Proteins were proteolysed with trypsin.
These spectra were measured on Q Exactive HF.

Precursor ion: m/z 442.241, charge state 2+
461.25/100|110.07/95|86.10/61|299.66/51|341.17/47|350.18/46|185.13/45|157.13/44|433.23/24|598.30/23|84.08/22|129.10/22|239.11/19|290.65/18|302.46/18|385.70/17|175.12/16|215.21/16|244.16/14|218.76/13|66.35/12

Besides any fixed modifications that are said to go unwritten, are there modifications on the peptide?
No.

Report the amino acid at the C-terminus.
The residue is arginine (R).

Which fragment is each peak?
- 175.12: y1 +R
- 461.25: y4 +TAN
- 598.30: y5 +H
- 299.66: y5(2+)
- 350.18: y6(2+) +T
- 385.70: y7(2+) +A
- 185.13: b2 +LA
- 290.65: y5-H2O(2+)
- 341.17: y6-H2O(2+)
- 157.13: a2
- 433.23: prec-H2O(2+)
- 239.11: int(TH)
- 86.10: imm. L/I
- 110.07: imm. H

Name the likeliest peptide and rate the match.
LATHTANR (99%)